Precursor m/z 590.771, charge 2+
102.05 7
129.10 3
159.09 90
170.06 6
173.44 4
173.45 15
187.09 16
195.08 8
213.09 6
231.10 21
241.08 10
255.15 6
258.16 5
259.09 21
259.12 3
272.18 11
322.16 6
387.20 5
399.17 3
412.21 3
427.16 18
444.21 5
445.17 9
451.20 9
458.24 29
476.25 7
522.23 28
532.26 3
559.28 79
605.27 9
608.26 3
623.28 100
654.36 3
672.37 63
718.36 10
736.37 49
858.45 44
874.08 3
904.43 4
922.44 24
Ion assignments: {"322.16": "y(2)", "451.20": "y(3)", "522.23": "y(4)", "623.28": "y(5)", "736.37": "y(6)", "922.44": "y(7)", "259.09": "b(2)", "445.17": "b(3)", "258.16": "y(2)-64", "387.20": "y(3)-64", "458.24": "y(4)-64", "559.28": "y(5)-64", "605.27": "y(5)-18", "672.37": "y(6)-64", "718.36": "y(6)-18", "858.45": "y(7)-64", "904.43": "y(7)-18", "241.08": "b(2)-18", "427.16": "b(3)-18", "102.05": "a(1)", "231.10": "a(2)", "159.09": "immonium W"}
Ranked matches:
#1 EEWLTAERM(ox) [almost certain, 99%]
Elemental formula: C50H77N13O18S
Bonds covered: 6 of 8
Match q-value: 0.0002
Precursor neutral mass: 1179.527 Da
Order not fixed by the main ion series: R8-M9

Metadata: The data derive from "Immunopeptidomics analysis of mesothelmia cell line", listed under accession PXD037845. The sample analysed here came from Homo sapiens. These peptides were analyzed without prior protease digestion. Spectra from Orbitrap Fusion.